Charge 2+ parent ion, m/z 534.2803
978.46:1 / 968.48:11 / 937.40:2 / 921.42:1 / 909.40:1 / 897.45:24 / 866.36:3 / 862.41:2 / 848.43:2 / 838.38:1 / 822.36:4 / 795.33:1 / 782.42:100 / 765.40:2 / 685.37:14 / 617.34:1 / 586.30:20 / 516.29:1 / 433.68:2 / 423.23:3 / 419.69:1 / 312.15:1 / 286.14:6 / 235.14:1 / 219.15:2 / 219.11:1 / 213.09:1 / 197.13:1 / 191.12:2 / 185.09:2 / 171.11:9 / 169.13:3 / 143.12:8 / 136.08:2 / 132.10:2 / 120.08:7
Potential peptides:
* VADPVYRTF [secure]
Modifications: none; Chemical formula: C50H74N12O14; Matched intensity: 87%; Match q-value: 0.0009; Organism: Homo sapiens; Observed mass: 1066.546 Da
Ions assigned:
978.46:1 unassigned / 968.48:11 y8 / 937.40:2 unassigned / 921.42:1 unassigned / 909.40:1 unassigned / 897.45:24 y7 / 866.36:3 unassigned / 862.41:2 unassigned / 848.43:2 unassigned / 838.38:1 unassigned / 822.36:4 unassigned / 795.33:1 unassigned / 782.42:100 y6 / 765.40:2 y6-NH3 / 685.37:14 y5 / 617.34:1 internal-PVYRT / 586.30:20 y4 / 516.29:1 internal-PVYR / 433.68:2 unassigned / 423.23:3 y3 / 419.69:1 unassigned / 312.15:1 internal-DPV / 286.14:6 b3 / 235.14:1 unassigned / 219.15:2 unassigned / 219.11:1 unassigned / 213.09:1 internal-DP / 197.13:1 internal-PV / 191.12:2 unassigned / 185.09:2 internal-DP-CO / 171.11:9 b2 / 169.13:3 internal-PV-CO / 143.12:8 a2 / 136.08:2 imm(Y) / 132.10:2 unassigned / 120.08:7 imm(F)

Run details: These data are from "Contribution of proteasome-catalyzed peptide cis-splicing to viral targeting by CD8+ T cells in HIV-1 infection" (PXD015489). Organism(s): Homo sapiens. The study asks whether proteasome-catalyzed peptide cis-splicing generates HLA class I-bound HIV-1 epitopes on infected cells. HLA-I peptides were immunoprecipitated from HIV-1-infected and uninfected human cell lines (C8166 T cells and CD4.221 single HLA allele transfectants) and sequenced de novo by LC-MS/MS to find spliced viral peptides. Sample details: strain: CD4.221 HLA-C*03:03 transfectant; material: B cell line cells; treatment: HIV-1 NL4-3 infection; extract: HLA class I-bound peptides (W6/32 immunoprecipitation). Which protease was used? None; the peptides were measured undigested. Data acquired on Orbitrap Fusion Lumos.